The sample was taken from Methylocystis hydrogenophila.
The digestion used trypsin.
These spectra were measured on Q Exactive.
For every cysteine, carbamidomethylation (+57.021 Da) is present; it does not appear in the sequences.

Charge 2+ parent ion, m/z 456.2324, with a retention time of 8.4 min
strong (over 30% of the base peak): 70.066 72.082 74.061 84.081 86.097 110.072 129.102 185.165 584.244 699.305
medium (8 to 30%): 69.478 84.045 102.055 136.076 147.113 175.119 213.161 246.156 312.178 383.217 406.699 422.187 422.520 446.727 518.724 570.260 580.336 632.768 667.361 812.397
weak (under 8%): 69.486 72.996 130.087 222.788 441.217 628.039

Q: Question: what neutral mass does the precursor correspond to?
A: First m/z − 1.00728, then × 2: 910.450 Da.

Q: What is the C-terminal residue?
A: Arginine, written R.

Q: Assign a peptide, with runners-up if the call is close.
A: VIEEEHR, almost certain, 99%

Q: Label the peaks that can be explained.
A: 86.097 [Imm-L/I], 185.165 [a2], 72.082 [Imm-V], 699.305 [y5], 110.072 [Imm-H], 175.119 [y1], 406.699 [y6^2], 102.055 [Imm-E], 84.045 [Imm-E-H2O], 570.260 [y4], 312.178 [y2], 812.397 [y6], 213.161 [b2], 441.217 [y3]